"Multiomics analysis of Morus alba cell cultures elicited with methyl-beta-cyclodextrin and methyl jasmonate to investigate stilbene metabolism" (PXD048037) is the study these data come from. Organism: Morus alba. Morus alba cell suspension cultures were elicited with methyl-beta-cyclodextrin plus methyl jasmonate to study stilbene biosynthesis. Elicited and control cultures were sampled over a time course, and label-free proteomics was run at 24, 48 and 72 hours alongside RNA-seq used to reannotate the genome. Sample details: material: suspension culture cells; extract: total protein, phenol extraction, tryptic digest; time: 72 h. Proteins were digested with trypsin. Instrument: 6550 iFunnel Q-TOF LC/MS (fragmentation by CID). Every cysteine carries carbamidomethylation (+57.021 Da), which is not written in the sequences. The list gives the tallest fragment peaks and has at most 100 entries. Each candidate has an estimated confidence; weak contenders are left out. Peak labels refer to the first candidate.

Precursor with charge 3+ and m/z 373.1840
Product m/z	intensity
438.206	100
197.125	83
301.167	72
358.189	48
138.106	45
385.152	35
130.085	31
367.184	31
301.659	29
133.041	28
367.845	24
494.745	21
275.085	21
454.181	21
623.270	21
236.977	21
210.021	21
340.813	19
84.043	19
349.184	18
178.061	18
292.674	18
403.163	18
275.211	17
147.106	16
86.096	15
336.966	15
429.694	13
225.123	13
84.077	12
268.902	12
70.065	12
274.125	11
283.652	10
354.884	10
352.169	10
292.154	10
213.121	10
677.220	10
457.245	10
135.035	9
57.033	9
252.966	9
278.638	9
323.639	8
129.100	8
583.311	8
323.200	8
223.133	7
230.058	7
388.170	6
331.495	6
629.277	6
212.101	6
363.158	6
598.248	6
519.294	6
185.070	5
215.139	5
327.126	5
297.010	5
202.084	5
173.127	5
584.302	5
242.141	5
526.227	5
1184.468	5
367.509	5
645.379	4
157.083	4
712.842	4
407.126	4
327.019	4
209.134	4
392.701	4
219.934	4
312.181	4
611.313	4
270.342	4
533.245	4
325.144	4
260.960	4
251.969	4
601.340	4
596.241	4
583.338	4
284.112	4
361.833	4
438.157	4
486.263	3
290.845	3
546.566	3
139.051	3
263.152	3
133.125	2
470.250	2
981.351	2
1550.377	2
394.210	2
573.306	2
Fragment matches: y2 = 275.21, y2²⁺ = 138.11, y5 = 601.34, y5²⁺ = 301.17, y6²⁺ = 358.19, y7²⁺ = 438.21, y8²⁺ = 494.75, b3 = 403.16, y1-NH3 = 130.09, y4-H2O = 486.26, y5-H2O = 583.31, y5-NH3 = 584.30, y6-H2O²⁺ = 349.18, y7-NH3²⁺ = 429.69, b2-H2O = 225.12, b3-H2O = 385.15, b5-H2O = 596.24, a2 = 215.14, p-H2O³⁺ = 367.18, p-NH3³⁺ = 367.51, int NP = 212.10, imm. P = 70.07, imm. E-H2O = 84.04, imm. L/I = 86.10, imm. C(cam) = 133.04
Matches: {"ELCNPNDKK": "95%"}
Modifications: only the fixed ones | Elemental formula: C45H76N14O17S | Error: +6.1 ppm | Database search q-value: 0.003 | From protein: Polygalacturonase inhibitor (L484_028058, W9SID6) | Neutral mass: 1116.530 Da | Order not fixed by the main ion series: P5-D7